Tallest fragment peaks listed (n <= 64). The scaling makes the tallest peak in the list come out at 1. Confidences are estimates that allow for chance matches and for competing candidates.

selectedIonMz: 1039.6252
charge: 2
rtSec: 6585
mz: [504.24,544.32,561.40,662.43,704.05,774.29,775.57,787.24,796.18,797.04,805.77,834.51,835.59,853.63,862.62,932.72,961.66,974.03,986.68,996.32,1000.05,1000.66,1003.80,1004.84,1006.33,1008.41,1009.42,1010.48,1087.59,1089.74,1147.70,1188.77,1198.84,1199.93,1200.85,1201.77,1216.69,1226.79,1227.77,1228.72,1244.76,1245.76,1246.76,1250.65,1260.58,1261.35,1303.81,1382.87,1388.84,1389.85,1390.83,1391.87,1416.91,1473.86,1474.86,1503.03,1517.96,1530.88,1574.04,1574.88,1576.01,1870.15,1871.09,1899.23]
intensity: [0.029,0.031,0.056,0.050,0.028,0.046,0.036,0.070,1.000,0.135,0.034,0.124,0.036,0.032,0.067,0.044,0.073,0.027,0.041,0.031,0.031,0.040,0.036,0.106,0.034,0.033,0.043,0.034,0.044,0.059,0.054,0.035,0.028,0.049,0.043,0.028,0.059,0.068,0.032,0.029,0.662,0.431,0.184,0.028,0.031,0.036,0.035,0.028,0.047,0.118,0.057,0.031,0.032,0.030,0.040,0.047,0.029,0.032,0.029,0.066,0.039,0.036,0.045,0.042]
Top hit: LTSADALR[Label:13C(6)]PSVVSITGPLIR[Label:13C(6)]
ID confidence: 99%
Close rivals: none found
Elemental formula: C79[13C]12H160N26O28; Bonds covered: 12 of 19
Ion assignments:
mz,ion
504.24,y_4
544.32,y_5-NH3
561.40,y_5
662.43,y_6
704.05,y_13++
775.57,y_7
796.18,y_15++
834.51,b_8
835.59,b_8 isotope
853.63,y_16++
862.62,y_8
932.72,y_18++
961.66,y_9
1000.66,b_10-H2O
1089.74,a_11
1147.70,y_11
1188.77,a_12
1216.69,b_12
1226.79,y_12-H2O
1244.76,y_12
1245.76,y_12 isotope
1303.81,b_13
1389.85,y_13-NH3
1390.83,y_13-NH3 isotope
1416.91,b_14
1503.03,y_14-NH3
1517.96,b_15
1574.04,y_15-NH3
1574.88,b_16
1576.01,b_16 isotope
1870.15,a_19

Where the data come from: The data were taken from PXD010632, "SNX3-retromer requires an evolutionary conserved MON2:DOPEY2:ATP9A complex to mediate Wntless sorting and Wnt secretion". Sample organism: Homo sapiens. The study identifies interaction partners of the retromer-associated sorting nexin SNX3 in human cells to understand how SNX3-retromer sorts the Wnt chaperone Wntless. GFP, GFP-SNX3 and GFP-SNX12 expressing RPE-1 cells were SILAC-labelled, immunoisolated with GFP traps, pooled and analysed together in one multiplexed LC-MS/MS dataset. Sample conditions: strain: RPE-1; material: cell lysate; extract: GFP nanotrap immunoprecipitation; silac channels: GFP (light), GFP-SNX3 (medium), GFP-SNX12 (heavy). The protease here was trypsin. The instrument in this experiment was LTQ Orbitrap Velos; ions were fragmented by CID. Fragment masses are of low resolution, good to about 0.5 m/z.